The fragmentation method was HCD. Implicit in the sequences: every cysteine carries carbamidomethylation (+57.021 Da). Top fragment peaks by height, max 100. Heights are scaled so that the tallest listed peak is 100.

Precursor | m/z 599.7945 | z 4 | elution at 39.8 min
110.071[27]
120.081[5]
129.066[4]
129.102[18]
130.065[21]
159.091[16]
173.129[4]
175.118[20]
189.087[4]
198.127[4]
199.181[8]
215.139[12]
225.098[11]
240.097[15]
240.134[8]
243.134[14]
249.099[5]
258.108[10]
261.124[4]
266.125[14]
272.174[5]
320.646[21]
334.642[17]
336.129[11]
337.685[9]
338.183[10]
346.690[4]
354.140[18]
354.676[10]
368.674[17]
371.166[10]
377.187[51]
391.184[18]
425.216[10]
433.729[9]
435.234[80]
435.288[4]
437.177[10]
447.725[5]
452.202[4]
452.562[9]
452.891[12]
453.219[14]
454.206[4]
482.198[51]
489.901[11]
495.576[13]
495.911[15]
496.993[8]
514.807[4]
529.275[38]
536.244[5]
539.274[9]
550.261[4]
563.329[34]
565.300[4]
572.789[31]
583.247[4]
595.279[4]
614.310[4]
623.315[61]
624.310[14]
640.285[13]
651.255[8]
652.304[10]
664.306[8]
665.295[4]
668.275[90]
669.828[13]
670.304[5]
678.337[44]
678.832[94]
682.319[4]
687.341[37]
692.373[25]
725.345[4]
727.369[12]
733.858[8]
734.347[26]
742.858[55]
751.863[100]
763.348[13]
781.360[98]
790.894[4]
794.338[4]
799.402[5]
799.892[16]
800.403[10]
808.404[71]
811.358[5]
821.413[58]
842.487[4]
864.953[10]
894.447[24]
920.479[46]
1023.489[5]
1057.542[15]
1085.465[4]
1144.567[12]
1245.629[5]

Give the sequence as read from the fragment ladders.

Given a precursor m/z of 599.7945 and a charge of 4+, the neutral mass equals 2395.149 Da.

The y series goes from the C-terminus, and its starting value is water plus a proton (19.018):
y1 175.118: +156.100 = R
y2 338.183: +163.065 = Y
y3 435.234: +97.051 = P
y4 563.329: +128.095 = K
y5 692.373: +129.044 = E
y6 821.413: +129.040 = E
y7 920.479: +99.066 = V
y8 1057.542: +137.063 = H
y9 1144.567: +87.025 = S
y10 1245.629: +101.062 = T
Interval from the last y ion to the full peptide (MH+): 1150.53 = a gap, not read here

Here is the b series, read from the N-terminus and starting from a proton (1.007):
b(n) 354.140: +353.133 = a gap, not read here
b(n) 482.198: +128.058 = Q
b(n) 668.275: +186.077 = W
b(n) 781.360: +113.085 = L/I
b(n) 894.447: +113.087 = L/I
b(n) 1023.489: +129.042 = E

b 1023.489 plus y 1245.629 differs from the neutral mass plus two protons by 128.05 = Q

Combined: (353.133 Da)QWLLEQTSHVEEKPYR. These steps give only the mass of each gap. L = Leu or Ile.

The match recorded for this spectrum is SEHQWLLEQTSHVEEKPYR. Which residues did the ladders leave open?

353.133: SEH, 353.134 by calculation
The whole peptide comes to 2395.156 Da, against 2395.149 measured.

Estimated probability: 99%
Matched peaks:
mz,ion
175.118,y1
338.183,y2
435.234,y3
563.329,y4
692.373,y5
346.690,y5^2
821.413,y6
920.479,y7
1057.542,y8
529.275,y8^2
1144.567,y9
572.789,y9^2
1245.629,y10
623.315,y10^2
687.341,y11^2
751.863,y12^2
808.404,y13^2
539.274,y13^3
864.953,y14^2
727.369,y17^3
354.140,b3
482.198,b4
668.275,b5
334.642,b5^2
781.360,b6
391.184,b6^2
894.447,b7
447.725,b7^2
1023.489,b8
337.685,y5-H2O^2
614.310,y10-H2O^2
678.337,y11-H2O^2
678.832,y11-NH3^2
742.858,y12-H2O^2
799.402,y13-H2O^2
799.892,y13-NH3^2
336.129,b3-H2O
651.255,b5-NH3
763.348,b6-H2O
189.087,a2
454.206,a4
640.285,a5
215.139,int(LE-CO)
225.098,int(SH)
240.097,int(EQ-H2O)
243.134,int(LE)
258.108,int(EQ)
261.124,int(PY)
266.125,int(HQ)
425.216,int(TSHV)
452.202,int(HQW)
110.071,H immonium
159.091,W immonium